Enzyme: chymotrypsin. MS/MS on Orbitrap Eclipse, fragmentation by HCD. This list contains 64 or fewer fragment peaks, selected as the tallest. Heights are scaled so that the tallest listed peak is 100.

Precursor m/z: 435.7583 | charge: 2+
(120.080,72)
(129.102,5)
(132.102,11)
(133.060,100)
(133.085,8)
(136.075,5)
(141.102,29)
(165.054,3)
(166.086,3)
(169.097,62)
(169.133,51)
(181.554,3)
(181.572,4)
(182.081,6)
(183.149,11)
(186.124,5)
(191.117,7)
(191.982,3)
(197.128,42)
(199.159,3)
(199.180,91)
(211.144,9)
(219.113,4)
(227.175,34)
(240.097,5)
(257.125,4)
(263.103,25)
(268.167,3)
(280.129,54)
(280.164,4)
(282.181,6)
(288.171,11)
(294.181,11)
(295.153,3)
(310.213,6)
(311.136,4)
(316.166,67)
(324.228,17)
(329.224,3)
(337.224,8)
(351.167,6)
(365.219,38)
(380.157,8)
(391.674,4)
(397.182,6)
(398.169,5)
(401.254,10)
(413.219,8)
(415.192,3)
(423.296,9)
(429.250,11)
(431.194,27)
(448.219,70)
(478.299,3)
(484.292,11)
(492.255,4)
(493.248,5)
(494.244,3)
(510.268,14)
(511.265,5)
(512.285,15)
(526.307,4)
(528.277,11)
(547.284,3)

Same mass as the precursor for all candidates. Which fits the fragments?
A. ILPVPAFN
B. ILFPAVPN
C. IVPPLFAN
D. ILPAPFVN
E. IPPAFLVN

Choice A, ILPVPAFN. Matching b and y ions: 8 for A, 2 for B, 3 for C, 4 for D and 3 for E.

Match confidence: almost certain
Assigned peaks: 120.080 = Imm-F | 133.060 = y1 | 141.102 = internal-PA-28 | 169.097 = internal-PA | 169.133 = internal-PV-28 | 183.149 = internal-LP-28 | 191.117 = internal-AF-28 | 197.128 = internal-PV | 199.180 = a2 | 211.144 = internal-LP | 219.113 = internal-AF | 227.175 = b2 | 263.103 = y2-17 | 268.167 = internal-VPA | 280.129 = y2 | 294.181 = internal-PVP | 310.213 = internal-LPV | 316.166 = internal-PAF | 324.228 = b3 | 351.167 = y3 | 365.219 = internal-PVPA | 423.296 = b4 | 431.194 = y4-17 | 448.219 = y4 | 512.285 = internal-PVPAF | 547.284 = y5